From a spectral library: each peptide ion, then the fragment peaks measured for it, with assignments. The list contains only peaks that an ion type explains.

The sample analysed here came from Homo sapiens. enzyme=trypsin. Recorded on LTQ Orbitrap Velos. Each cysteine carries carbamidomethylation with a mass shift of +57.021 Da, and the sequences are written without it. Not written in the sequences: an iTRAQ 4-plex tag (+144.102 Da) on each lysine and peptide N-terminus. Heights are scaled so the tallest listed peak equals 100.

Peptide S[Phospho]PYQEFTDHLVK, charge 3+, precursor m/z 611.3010
291.21: 100.00 = y1
503.37: 85.13 = y3
110.07: 58.71 = H immonium
312.11: 56.59 = b1
640.42: 42.95 = y4
320.72: 36.55 = y4++
120.08: 29.25 = F immonium
284.11: 26.33 = a1
829.32: 17.78 = b5
700.28: 17.32 = b4
622.33: 16.94 = y9-NH3++
760.89: 15.94 = y11++
755.45: 15.90 = y5
731.35: 14.50 = b5-H3PO4
856.50: 13.55 = y6
145.11: 13.35 = whole tag
502.29: 11.82 = y7++
251.15: 10.55 = HL internal
518.22: 10.47 = PYQE internal
Est. probability: 0.99

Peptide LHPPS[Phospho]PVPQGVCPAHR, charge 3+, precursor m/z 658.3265
796.39: 100.00 = y7
511.25: 71.44 = y9++
640.30: 52.25 = y5
226.12: 47.14 = PQ internal
480.27: 45.78 = y4
175.12: 29.10 = y1
329.69: 26.88 = b5-H3PO4++
1021.50: 26.37 = y9
110.07: 21.44 = H immonium
395.25: 20.61 = b2
558.23: 19.12 = PPS[Phospho]PV internal
283.14: 19.06 = PQG internal
854.50: 18.86 = b7-H3PO4
739.37: 17.16 = y6
198.12: 16.41 = PQ-CO internal
145.11: 16.08 = whole tag
454.22: 14.48 = y8-NH3++
924.45: 14.22 = y8
378.22: 11.52 = b6-H3PO4++
Est. probability: 0.99

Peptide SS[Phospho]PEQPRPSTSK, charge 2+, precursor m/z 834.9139
301.16: 100.00 = b2-H3PO4
663.38: 78.43 = y5
635.85: 48.10 = y10++
916.53: 36.03 = y7
145.11: 33.20 = whole tag
291.22: 31.69 = y1
232.14: 26.12 = b1
1270.69: 25.15 = y10
378.25: 24.10 = y2
785.93: 22.47 = precursor-H3PO4++
899.51: 19.92 = y7-NH3
204.15: 17.27 = a1
522.80: 16.65 = y8++
479.30: 14.47 = y3
355.16: 11.81 = PEQ internal
458.77: 11.15 = y7++
254.16: 9.51 = PR internal
514.29: 9.10 = y8-NH3++
227.10: 8.84 = PE internal
1339.71: 8.22 = y11-H3PO4
1044.59: 7.92 = y8
Est. probability: 0.99

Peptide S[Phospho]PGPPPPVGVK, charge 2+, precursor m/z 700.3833
740.48: 100.00 = y6
291.22: 74.03 = y1
643.43: 58.17 = y5
312.11: 53.20 = b1
447.31: 50.16 = y3
837.53: 46.84 = y7
284.11: 41.69 = a1
145.11: 29.43 = whole tag
466.18: 26.01 = b3
155.08: 25.87 = PG internal
311.18: 25.41 = b2-H3PO4
368.21: 17.45 = b3-H3PO4
465.26: 16.58 = b4-H3PO4
252.13: 16.18 = PGP internal
651.40: 14.57 = precursor-H3PO4++
195.11: 14.48 = PP internal
546.37: 12.47 = y4
370.74: 12.22 = y6++
419.27: 10.99 = y7++
390.28: 9.91 = y2
934.59: 9.78 = y8
349.19: 9.62 = PGPP internal
450.27: 9.49 = PPVGV internal
547.33: 9.48 = PPPVGV internal
167.12: 9.43 = PP-CO internal
127.09: 8.37 = PG-CO internal
Est. probability: 0.99